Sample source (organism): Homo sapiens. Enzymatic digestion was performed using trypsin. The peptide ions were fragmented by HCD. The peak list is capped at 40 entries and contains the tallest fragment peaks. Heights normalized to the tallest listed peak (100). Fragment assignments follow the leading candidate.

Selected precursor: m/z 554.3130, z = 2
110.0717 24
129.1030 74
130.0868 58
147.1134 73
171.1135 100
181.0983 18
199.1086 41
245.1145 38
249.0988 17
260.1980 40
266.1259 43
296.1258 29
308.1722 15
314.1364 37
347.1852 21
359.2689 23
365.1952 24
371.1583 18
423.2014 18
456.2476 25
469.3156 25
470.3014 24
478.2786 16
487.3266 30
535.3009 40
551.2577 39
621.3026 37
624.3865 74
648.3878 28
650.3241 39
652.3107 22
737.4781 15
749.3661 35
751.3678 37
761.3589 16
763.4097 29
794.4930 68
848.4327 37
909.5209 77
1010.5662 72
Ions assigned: 147.1134 -> y1, 260.1980 -> y2, 359.2689 -> y3, 487.3266 -> y4, 624.3865 -> y5, 737.4781 -> y6, 794.4930 -> y7, 909.5209 -> y8, 1010.5662 -> y9, 199.1086 -> b2, 314.1364 -> b3, 371.1583 -> b4, 621.3026 -> b6, 749.3661 -> b7, 848.4327 -> b8, 129.1030 -> y1-H2O, 130.0868 -> y1-NH3, 469.3156 -> y4-H2O, 470.3014 -> y4-NH3, 181.0983 -> b2-H2O, 296.1258 -> b3-H2O, 171.1135 -> a2, 266.1259 -> int HQ, 308.1722 -> int GLH, 365.1952 -> int HQV, 423.2014 -> int N[Deamidated]GLH, 478.2786 -> int LHQV, 110.0717 -> imm(H)
Sequences that fit:
1. PTN[Deamidated]GLHQVLK 99%
Modified residues: deamidation on N3
Formula: C49H82N14O15
Monoisotopic mass: 1106.6084 Da
Bonds covered: 9 of 9
Protein match: Fascin-2 (FSCN2, O14926)
Taxon: Homo sapiens
Measured neutral mass: 1106.611 Da
Residues the ladder does not order: none